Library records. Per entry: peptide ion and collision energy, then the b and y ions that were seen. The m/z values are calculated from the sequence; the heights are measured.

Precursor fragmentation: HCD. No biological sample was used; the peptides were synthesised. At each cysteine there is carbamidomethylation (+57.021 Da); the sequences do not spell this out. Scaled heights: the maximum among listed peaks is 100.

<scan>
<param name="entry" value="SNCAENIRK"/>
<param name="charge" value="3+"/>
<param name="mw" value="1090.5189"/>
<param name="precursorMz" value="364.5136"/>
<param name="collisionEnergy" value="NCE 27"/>
<mz>147.113 202.082 265.674 303.214 330.195 365.714 416.298 445.729 502.751 530.341 659.383 730.421</mz>
<intensity>29 35 7 19 31 50 9 100 35 47 69 31</intensity>
<annotation>"y1" "b2" "y4(2+)" "y2" "y5(2+)" "y6(2+)" "y3" "y7(2+)" "y8(2+)" "y4" "y5" "y6"</annotation>
</scan>

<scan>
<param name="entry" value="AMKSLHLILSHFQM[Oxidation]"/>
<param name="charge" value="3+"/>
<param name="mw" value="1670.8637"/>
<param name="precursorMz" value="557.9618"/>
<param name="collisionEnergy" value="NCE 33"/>
<mz>166.053 203.085 294.112 331.180 334.681 391.223 418.212 441.180 446.223 447.765 502.765 504.307 531.296 547.823 571.295 578.239 616.353 627.837 665.271 668.355 671.353 689.887 735.400 753.916 778.355 781.439 800.921 891.439 894.523 1004.523 1007.607 1094.639 1141.582</mz>
<intensity>67 20 23 2 100 44 6 23 2 11 2 4 12 4 13 20 24 3 32 68 14 13 45 5 56 17 8 43 7 17 4 8 5</intensity>
<annotation>"y1" "b2" "y2" "b3" "b6(2+)" "b7(2+)" "b4" "y3" "y7(2+)" "b8(2+)" "y8(2+)" "b9(2+)" "b5" "b10(2+)" "y9(2+)" "y4" "b11(2+)" "y10(2+)" "y5" "b6" "y11(2+)" "b12(2+)" "y12(2+)" "b13(2+)" "y6" "b7" "y13(2+)" "y7" "b8" "y8" "b9" "b10" "y9"</annotation>
</scan>

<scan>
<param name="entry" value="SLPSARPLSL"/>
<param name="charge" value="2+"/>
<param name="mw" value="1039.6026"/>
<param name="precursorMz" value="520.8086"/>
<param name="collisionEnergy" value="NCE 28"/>
<mz>132.102 201.123 219.134 298.176 332.218 355.203 385.208 411.745 420.751 429.271 455.261 477.293 585.372 612.346 656.409 709.399 743.441 822.483 840.494 909.515</mz>
<intensity>2 5 2 1 1 3 1 3 100 1 1 1 1 1 4 2 9 1 23 1</intensity>
<annotation>"y1" "b2" "y2" "b3" "y3" "b7(2+)" "b4" "b8(2+)" "y8(2+)" "y4" "b9(2+)" "y9(2+)" "y5" "b6" "y6" "b7" "y7" "b8" "y8" "b9"</annotation>
</scan>

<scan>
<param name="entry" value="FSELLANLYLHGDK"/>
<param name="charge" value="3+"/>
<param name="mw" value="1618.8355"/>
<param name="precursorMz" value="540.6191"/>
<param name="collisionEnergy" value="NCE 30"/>
<mz>147.113 235.108 319.161 364.150 456.220 477.234 480.251 515.769 569.304 572.311 590.318 628.854 693.375 732.367 736.891 845.452 959.495 1030.532 1143.616</mz>
<intensity>43 61 26 26 46 10 32 51 60 82 18 62 70 64 100 26 42 54 16</intensity>
<annotation>"y1" "b2" "y3" "b3" "y4" "b4" "y8(2+)" "y9(2+)" "y5" "y10(2+)" "b5" "y11(2+)" "y12(2+)" "y6" "y13(2+)" "y7" "y8" "y9" "y10"</annotation>
</scan>

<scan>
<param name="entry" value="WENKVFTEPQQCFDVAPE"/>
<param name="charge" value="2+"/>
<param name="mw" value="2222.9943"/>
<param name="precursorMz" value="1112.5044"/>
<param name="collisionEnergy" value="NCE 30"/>
<mz>148.060 245.113 316.150 430.172 558.267 630.306 657.336 677.314 694.336 774.351 804.404 905.452 990.451 1034.494 1131.547 1190.515 1259.605 1387.664 1809.790 1908.859 1908.880 1979.896</mz>
<intensity>2 100 14 3 5 1 12 1 1 1 7 3 1 12 1 2 2 1 1 1 1 1</intensity>
<annotation>"y1" "y2" "y3" "b3" "b4" "b10(2+)" "b5" "y6" "b11(2+)" "b12(2+)" "b6" "b7" "b16(2+)" "b8" "b9" "y10" "b10" "b11" "b14" "b15" "y16" "b16"</annotation>
</scan>

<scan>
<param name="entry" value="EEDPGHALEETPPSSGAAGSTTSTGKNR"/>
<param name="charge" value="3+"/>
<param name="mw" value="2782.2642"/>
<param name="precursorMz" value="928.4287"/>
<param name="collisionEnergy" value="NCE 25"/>
<mz>175.119 289.162 374.119 432.730 474.278 476.246 504.757 540.276 575.326 575.794 604.305 647.821 653.283 662.358 665.253 691.337 736.290 739.863 745.326 763.406 788.390 838.914 849.374 852.871 864.453 888.390 903.435 951.485 960.416 967.956 978.416 1008.507 1024.498 1060.017 1079.544 1107.459 1150.581 1205.583 1207.603 1208.507 1294.635 1381.667 1478.719 1575.772</mz>
<intensity>3 2 2 3 4 7 10 10 5 3 5 6 2 6 9 2 9 5 3 10 100 12 6 5 9 4 7 10 2 7 8 31 12 8 20 8 6 4 12 29 4 4 9 2</intensity>
<annotation>"y1" "y2" "b3" "y8(2+)" "y4" "y9(2+)" "y10(2+)" "y11(2+)" "y5" "y12(2+)" "y13(2+)" "y14(2+)" "b12(2+)" "y6" "b6" "y15(2+)" "b7" "y16(2+)" "b14(2+)" "y7" "y17(2+)" "y18(2+)" "b8" "b17(2+)" "y8" "b18(2+)" "y19(2+)" "y9" "b20(2+)" "y20(2+)" "b9" "y10" "y21(2+)" "y22(2+)" "y11" "b10" "y12" "y25(2+)" "y13" "b11" "y14" "y15" "y16" "y17"</annotation>
</scan>

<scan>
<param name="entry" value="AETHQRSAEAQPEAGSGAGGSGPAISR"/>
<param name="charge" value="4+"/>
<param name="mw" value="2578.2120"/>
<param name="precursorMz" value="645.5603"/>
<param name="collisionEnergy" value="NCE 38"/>
<mz>175.119 201.087 262.151 272.166 284.130 300.677 302.135 344.193 362.180 375.235 403.858 405.696 439.194 441.215 446.272 465.244 479.224 502.903 505.736 541.255 543.325 567.252 600.346 605.284 653.810 685.837 687.378 718.332 723.353 744.400 753.850 773.363 782.361 801.421 810.385 825.877 854.388 872.458 881.422 889.906 918.417 929.480 1010.465 1016.512 1073.533 1081.502 1144.571 1209.561 1435.656</mz>
<intensity>11 6 22 27 2 5 1 1 1 15 3 3 4 8 23 1 2 1 21 31 49 3 45 100 5 1 25 23 4 29 6 2 7 68 4 1 6 8 7 1 1 8 14 2 3 18 2 49 1</intensity>
<annotation>"y1" "b2" "y2" "y5(2+)" "b5(2+)" "y6(2+)" "b3" "y7(2+)" "b6(2+)" "y3" "b11(3+)" "b7(2+)" "b4" "b8(2+)" "y4" "y11(2+)" "b13(3+)" "b14(3+)" "b9(2+)" "b10(2+)" "y5" "b5" "y6" "b11(2+)" "b12(2+)" "y16(2+)" "y7" "b13(2+)" "b6" "y8" "b14(2+)" "b25(3+)" "b15(2+)" "y9" "b7" "b16(2+)" "b17(2+)" "y10" "b8" "b18(2+)" "b19(2+)" "y11" "b9" "y12" "y13" "b10" "y14" "b11" "b13"</annotation>
</scan>

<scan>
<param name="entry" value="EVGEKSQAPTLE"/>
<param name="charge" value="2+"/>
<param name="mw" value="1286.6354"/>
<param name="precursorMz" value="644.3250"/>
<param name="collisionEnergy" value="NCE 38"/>
<mz>148.060 229.118 261.145 286.140 362.192 379.688 415.182 459.245 463.733 514.256 530.269 543.277 630.309 658.341 745.373 758.368 829.405 873.468 926.458 1027.505 1059.532</mz>
<intensity>84 26 100 8 9 1 5 45 1 1 11 5 6 1 1 8 23 3 1 5 4</intensity>
<annotation>"y1" "b2" "y2" "b3" "y3" "b7(2+)" "b4" "y4" "b9(2+)" "b10(2+)" "y10(2+)" "b5" "b6" "y6" "y7" "b7" "b8" "y8" "b9" "b10" "y10"</annotation>
</scan>

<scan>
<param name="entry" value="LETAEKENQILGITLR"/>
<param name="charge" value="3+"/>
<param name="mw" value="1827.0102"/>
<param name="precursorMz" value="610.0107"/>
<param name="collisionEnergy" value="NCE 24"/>
<mz>175.119 243.134 288.203 336.724 344.182 389.251 393.266 415.219 457.295 458.225 502.335 522.254 544.261 559.356 578.796 635.338 642.885 672.440 707.407 742.925 785.524 793.449 857.970 913.583 915.442 1027.626 1043.500 1156.584 1326.690</mz>
<intensity>4 62 2 7 6 11 2 1 1 3 11 24 5 100 12 3 4 89 11 13 15 97 13 4 4 2 20 8 1</intensity>
<annotation>"y1" "b2" "y2" "y6(2+)" "b3" "y3" "y7(2+)" "b4" "y8(2+)" "b8(2+)" "y4" "b9(2+)" "b5" "y5" "b10(2+)" "b11(2+)" "y11(2+)" "y6" "y12(2+)" "y13(2+)" "y7" "y14(2+)" "y15(2+)" "y8" "b8" "y9" "b9" "b10" "b12"</annotation>
</scan>

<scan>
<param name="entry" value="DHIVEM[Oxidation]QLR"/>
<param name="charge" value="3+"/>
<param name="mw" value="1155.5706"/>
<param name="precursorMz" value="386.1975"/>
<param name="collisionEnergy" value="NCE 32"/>
<mz>175.119 233.126 253.093 288.203 366.177 416.262 465.246 563.297 594.288</mz>
<intensity>51 2 100 32 72 49 28 4 14</intensity>
<annotation>"y1" "b4(2+)" "b2" "y2" "b3" "y3" "b4" "y4" "b5"</annotation>
</scan>